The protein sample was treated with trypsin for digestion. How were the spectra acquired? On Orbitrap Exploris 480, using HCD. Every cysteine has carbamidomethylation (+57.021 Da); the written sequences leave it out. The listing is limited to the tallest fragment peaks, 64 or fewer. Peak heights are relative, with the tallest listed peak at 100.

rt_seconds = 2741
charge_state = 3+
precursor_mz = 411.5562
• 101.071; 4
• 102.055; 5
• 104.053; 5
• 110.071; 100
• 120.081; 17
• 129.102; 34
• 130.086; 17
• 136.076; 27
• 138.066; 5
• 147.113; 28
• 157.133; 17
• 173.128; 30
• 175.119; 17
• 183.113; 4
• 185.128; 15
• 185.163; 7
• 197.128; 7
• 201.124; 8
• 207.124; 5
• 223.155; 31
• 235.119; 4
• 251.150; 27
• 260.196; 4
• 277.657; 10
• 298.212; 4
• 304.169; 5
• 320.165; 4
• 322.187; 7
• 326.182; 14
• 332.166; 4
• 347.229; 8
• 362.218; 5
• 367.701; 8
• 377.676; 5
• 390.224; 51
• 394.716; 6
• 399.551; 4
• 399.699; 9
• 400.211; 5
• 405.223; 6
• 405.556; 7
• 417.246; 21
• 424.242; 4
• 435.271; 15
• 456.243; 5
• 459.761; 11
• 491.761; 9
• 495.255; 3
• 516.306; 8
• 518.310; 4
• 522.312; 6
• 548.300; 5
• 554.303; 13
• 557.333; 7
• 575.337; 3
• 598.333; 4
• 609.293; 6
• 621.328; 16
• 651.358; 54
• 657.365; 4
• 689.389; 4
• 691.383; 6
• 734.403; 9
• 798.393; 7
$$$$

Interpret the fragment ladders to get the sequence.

Precursor at m/z 411.5562 and 3+, hence neutral mass 1231.647 Da.

y ladder, starting at 19.018 for water plus a proton, read from the C-terminus:
y1 175.119: +156.101 = R
y3 417.246: +242.127 = a mass that would fit E + L/I, or K + N
y4 554.303: +137.057 = H
y5 651.358: +97.055 = P
y6 798.393: +147.035 = M(+15.99)
End of the y ladder to MH+: 434.26 = an unassigned stretch

The b ladder begins at 1.007 (a proton) and is read from the N-terminus:
b2 251.150: +250.143 = a mass that would fit H + L/I
b3 322.187: +71.037 = A
b4 435.271: +113.084 = L/I

Together the steps give {250.143}ALM[Oxidation]PH{242.127}R, with each open stretch written as its mass. L stands for leucine or isoleucine, which have the same mass.

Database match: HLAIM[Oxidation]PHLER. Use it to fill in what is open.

250.143 = HL (calculated 250.143)
242.127 = LE (calculated 242.127)
Whole peptide: calculated 1231.650 Da, measured 1231.647.

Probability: 0.99
Annotation: {"102.055": "immonium E", "104.053": "immonium M", "110.071": "immonium H", "157.133": "internal LA-28", "175.119": "y1", "185.128": "internal LA", "207.124": "internal PH-28", "223.155": "a2", "235.119": "internal PH", "251.150": "b2", "277.657": "y4^2", "298.212": "internal LAI", "322.187": "b3", "326.182": "y5^2", "332.166": "internal AIM[Oxidation]", "367.701": "y6-64^2", "390.224": "precursor-64^3", "399.699": "y6^2", "405.556": "precursor-18^3", "417.246": "y3", "424.242": "y7-64^2", "435.271": "b4", "456.243": "y7^2", "459.761": "y8-64^2", "491.761": "y8^2", "516.306": "y9-64^2", "518.310": "b5-64", "548.300": "y9^2", "554.303": "y4", "651.358": "y5", "798.393": "y6"}